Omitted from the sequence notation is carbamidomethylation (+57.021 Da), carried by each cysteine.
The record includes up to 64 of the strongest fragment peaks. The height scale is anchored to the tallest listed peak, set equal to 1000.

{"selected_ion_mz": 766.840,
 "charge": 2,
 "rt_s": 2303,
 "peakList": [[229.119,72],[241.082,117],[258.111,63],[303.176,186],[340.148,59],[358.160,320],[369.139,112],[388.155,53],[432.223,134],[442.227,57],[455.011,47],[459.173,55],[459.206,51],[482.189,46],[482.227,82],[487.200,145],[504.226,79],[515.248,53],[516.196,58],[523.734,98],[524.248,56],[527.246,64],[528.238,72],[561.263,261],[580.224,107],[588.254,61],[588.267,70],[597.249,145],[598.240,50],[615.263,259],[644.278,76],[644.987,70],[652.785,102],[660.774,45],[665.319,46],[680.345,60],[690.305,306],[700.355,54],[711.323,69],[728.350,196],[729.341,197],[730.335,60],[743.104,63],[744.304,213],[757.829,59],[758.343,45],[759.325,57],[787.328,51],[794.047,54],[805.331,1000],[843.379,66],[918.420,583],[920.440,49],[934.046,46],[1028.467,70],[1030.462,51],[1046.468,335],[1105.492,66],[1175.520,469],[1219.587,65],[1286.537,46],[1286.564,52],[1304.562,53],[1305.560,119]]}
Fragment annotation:
  303.18 y3
  432.22 y4
  561.26 y5
  690.31 y6
  805.33 y7
  918.42 y8
  1046.47 y9
  523.73 y9(2+)
  1175.52 y10
  588.27 y10(2+)
  1304.56 y11
  652.79 y11(2+)
  229.12 b2
  358.16 b3
  487.20 b4
  615.26 b5
  728.35 b6
  843.38 b7
  787.33 y7-H2O
  1028.47 y9-H2O
  1286.54 y11-H2O
  644.28 y11-NH3(2+)
  340.15 b3-H2O
  597.25 b5-H2O
  598.24 b5-NH3
  711.32 b6-NH3
  459.21 a4
  700.36 a6
  757.83 prec-H2O(2+)
  258.11 int. EQ
Assignment: DLEEQLDEEEGAR (prob. 99%)
Modified residues: none
Formula: C61H97N17O29
Intensity explained: 69%
Backbone bonds with an ion: 9 of 12
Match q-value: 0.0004
Peptide ends: one end was not made by the enzyme
Order not fixed by the main ion series: D1-L2, G11-R13

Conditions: Sample source (organism): Homo sapiens. The sample: strain: FreeStyle 293-F; material: cells; treatment: glucagon (1-29); dose: 1 µM; time: 10 min. Proteolysis: trypsin.